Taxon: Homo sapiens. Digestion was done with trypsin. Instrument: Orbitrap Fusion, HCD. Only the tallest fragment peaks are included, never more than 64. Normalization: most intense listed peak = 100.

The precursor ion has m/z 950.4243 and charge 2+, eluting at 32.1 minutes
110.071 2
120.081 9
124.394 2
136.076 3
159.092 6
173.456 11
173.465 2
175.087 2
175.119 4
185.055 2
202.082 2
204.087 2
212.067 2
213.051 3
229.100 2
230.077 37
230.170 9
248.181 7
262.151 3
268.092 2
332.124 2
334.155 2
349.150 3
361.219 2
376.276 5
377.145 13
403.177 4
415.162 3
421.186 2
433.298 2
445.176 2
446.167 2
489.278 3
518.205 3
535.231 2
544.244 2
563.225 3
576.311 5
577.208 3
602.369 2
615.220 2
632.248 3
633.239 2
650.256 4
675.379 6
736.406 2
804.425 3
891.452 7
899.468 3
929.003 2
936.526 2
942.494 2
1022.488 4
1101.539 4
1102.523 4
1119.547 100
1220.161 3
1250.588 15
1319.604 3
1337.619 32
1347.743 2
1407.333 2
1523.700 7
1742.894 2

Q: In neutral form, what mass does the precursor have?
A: Take the m/z, subtract 1.00728, multiply what remains by 2, and you get 1898.834 Da.

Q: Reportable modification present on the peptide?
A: No modifications to list.

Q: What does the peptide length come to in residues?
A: 16 amino acid residues.

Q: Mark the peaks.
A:
120.081: imm. F
159.092: imm. W
175.119: y1
202.082: a2
212.067: b2-H2O
213.051: b2-NH3
229.100: MP internal
230.077: b2
262.151: y2
334.155: FW internal
349.150: a3
361.219: y3
377.145: b3
403.177: FWS-H2O internal
421.186: FWS internal
445.176: PMSE internal
489.278: y4
535.231: a4
544.244: PMSEV internal
563.225: b4
576.311: y5
632.248: b5-H2O
650.256: b5
675.379: y6
804.425: y7
891.452: y8
1022.488: y9
1101.539: y10-H2O
1102.523: y10-NH3
1119.547: y10
1250.588: y11
1319.604: y12-H2O
1337.619: y12
1523.700: y13

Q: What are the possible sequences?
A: DNFWSMPMSEVSQVSR
Conf.: 0.99

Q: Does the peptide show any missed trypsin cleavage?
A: Zero.

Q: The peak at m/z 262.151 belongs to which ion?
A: m/z 262.151 represents y2, namely the last 2 residues (SR), charge 1+.

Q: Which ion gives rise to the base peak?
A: m/z 1119.547 corresponds to y10, i.e. the last 10 residues (PMSEVSQVSR), charge 1+.